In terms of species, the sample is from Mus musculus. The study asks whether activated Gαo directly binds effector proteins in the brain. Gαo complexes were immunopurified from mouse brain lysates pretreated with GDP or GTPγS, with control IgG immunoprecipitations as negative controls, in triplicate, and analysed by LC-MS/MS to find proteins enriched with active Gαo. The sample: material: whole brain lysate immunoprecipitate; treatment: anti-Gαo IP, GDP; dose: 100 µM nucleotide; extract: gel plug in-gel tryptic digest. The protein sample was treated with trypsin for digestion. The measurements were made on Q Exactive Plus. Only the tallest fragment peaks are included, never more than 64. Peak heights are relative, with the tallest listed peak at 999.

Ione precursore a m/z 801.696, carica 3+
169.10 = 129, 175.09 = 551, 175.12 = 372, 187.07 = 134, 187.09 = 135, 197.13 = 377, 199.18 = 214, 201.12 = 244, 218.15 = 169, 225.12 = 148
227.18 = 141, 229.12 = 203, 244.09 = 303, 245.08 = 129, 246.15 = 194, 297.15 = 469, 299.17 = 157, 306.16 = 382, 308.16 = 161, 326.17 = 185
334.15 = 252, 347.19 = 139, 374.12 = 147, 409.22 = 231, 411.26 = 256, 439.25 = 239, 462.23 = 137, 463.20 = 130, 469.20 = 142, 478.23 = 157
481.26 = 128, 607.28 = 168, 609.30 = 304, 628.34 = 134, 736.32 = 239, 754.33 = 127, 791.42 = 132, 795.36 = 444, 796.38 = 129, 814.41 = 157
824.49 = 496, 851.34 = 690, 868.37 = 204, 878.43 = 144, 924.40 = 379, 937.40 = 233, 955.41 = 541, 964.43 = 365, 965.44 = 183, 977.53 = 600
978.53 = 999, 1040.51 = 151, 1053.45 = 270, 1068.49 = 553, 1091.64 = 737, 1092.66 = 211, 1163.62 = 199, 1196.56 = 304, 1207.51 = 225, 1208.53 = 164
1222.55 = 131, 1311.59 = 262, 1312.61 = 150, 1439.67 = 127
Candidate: [Gln->pyro-Glu]-QLEDERNSLQDQLDEEMEAK 0.99
Mods: cyclisation to pyroglutamate on the N-terminus
Molecular formula: C97H155N27O42S
Monoisotopic mass: 2402.0544 Da
Explained intensity: 34%
From protein: Myosin-11 (Myh11, O08638)
Protein positions: 1340-1359
Organism: Mus musculus
Order not shown by the fragments: Q1-L2, E3-D4, E5-R6, A19-K20
Labelled peaks: 218.15 y2 | 347.19 y3 | 478.23 y4 | 607.28 y5 | 736.32 y6 | 851.34 y7 | 964.43 y8 | 1207.51 y10 | 225.12 b2 | 469.20 b4 | 754.33 b6 | 868.37 b7 | 955.41 b8 | 1068.49 b9 | 1196.56 b10 | 1311.59 b11 | 1439.67 b12 | 201.12 y2-NH3 | 937.40 b8-H2O | 197.13 a2 | 326.17 a3 | 374.12 int(EDE)